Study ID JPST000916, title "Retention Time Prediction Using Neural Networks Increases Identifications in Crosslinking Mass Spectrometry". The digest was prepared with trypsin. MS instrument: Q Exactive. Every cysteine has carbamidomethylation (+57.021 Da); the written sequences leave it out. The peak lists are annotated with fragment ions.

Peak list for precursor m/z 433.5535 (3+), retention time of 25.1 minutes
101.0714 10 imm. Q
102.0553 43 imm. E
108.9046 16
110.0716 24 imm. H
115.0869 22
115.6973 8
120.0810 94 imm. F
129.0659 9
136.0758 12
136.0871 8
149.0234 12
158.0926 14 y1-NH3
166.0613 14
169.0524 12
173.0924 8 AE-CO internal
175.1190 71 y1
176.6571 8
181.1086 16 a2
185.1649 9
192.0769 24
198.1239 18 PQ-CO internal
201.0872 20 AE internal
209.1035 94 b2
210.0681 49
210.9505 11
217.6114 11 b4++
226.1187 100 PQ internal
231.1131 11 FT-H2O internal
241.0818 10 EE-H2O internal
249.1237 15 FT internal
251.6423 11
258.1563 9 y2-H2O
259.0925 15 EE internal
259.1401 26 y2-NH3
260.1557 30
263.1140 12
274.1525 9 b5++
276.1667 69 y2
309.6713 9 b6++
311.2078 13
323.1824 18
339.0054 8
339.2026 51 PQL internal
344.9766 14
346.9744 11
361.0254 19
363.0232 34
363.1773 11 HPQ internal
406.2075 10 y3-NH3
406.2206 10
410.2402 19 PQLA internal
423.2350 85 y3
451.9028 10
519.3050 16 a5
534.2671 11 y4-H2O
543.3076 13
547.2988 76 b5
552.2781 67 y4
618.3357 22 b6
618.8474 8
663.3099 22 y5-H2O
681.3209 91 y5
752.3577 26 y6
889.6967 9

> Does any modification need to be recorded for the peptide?
No, nothing to report.

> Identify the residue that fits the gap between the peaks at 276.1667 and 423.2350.
The match is phenylalanine (F): gap 147.0683, residue mass 147.0684.

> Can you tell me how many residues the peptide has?
It contains 11 residues.

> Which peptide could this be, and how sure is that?
  AHPQLAEEFTR - 99%

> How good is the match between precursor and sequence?
The theoretical value, m/z 433.5544, yields a relative error of -2.2 ppm.